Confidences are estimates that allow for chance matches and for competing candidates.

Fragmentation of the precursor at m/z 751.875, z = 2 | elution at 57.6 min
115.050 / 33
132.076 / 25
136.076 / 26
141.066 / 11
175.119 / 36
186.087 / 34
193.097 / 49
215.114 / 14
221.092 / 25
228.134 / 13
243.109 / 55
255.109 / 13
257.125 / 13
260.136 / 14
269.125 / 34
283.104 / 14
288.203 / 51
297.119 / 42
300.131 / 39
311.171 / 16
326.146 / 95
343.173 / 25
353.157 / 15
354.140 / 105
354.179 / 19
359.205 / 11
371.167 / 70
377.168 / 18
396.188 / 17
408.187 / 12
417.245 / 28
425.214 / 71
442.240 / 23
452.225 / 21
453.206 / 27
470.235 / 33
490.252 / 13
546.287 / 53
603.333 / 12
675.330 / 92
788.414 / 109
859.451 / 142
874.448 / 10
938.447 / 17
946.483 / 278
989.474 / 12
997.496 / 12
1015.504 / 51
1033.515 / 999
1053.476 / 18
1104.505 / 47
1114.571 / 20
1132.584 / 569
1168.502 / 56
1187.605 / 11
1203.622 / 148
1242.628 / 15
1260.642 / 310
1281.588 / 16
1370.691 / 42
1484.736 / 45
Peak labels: 115.050 is b2, 175.119 is y1, 186.087 is internal GQ, 215.114 is a3, 228.134 is internal GAV, 243.109 is b3, 257.125 is internal QGA, 283.104 is b4-NH3, 288.203 is y2, 300.131 is b4, 343.173 is a5, 353.157 is b5-H2O, 354.140 is b5-NH3, 371.167 is b5, 417.245 is y3, 442.240 is a6, 452.225 is b6-H2O, 453.206 is b6-NH3, 470.235 is b6, 546.287 is y4, 675.330 is y5, 788.414 is y6, 859.451 is y7, 946.483 is y8, 1015.504 is y9-H2O, 1033.515 is y9, 1114.571 is y10-H2O, 1132.584 is y10, 1203.622 is y11, 1242.628 is y12-H2O, 1260.642 is y12, 1370.691 is y13-H2O
Sequence: GGQGAVSSAIEEELR
Estimated confidence: 99%
Other contenders: none found
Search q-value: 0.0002
Neutral mass: 1501.735 Da
Order taken from the database: none

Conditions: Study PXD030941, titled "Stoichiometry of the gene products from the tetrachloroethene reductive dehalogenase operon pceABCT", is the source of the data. The proteins had been digested by trypsin. For these measurements the instrument was Orbitrap Exploris 480.